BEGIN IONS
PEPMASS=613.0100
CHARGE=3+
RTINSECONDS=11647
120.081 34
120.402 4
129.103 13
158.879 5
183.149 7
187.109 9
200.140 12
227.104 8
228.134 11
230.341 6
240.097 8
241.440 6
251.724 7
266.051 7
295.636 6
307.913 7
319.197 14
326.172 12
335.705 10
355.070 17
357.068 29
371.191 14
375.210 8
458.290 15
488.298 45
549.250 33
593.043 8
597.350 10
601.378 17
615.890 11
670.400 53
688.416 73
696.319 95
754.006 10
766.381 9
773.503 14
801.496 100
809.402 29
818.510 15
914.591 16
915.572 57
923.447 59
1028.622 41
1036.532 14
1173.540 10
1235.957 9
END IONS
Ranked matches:
* RAFLISLLNLFDDTAK, 99%
Molecular formula: C85H137N21O24 | Calculated monoisotopic mass: 1836.0145 Da | Mass error: -3.5 ppm | Neutral mass: 1836.008 Da | Residues the ladder does not order: R1-F3, T14-K16
What each peak is: {"imm F": 120.08, "y1-H2O": 129.10, "y2-H2O": 200.14, "int LN": 228.13, "y3": 319.20, "b6-H2O(2+)": 335.71, "b3": 375.21, "b4": 488.30, "y5": 549.25, "b5": 601.38, "b6-H2O": 670.40, "b6": 688.42, "y6": 696.32, "a7": 773.50, "b7": 801.50, "y7": 809.40, "b8": 914.59, "y8": 923.45, "b9": 1028.62, "y9": 1036.53}

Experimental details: The sample was sourced from Homo sapiens. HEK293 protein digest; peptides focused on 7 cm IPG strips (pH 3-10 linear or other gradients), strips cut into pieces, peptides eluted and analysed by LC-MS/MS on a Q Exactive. Sample conditions: run type: fraction series; strain: HEK293; material: cells; dose: 250 µg peptide; fraction: 03. Peptides were generated by digestion with trypsin. For these spectra the fragmentation method was HCD.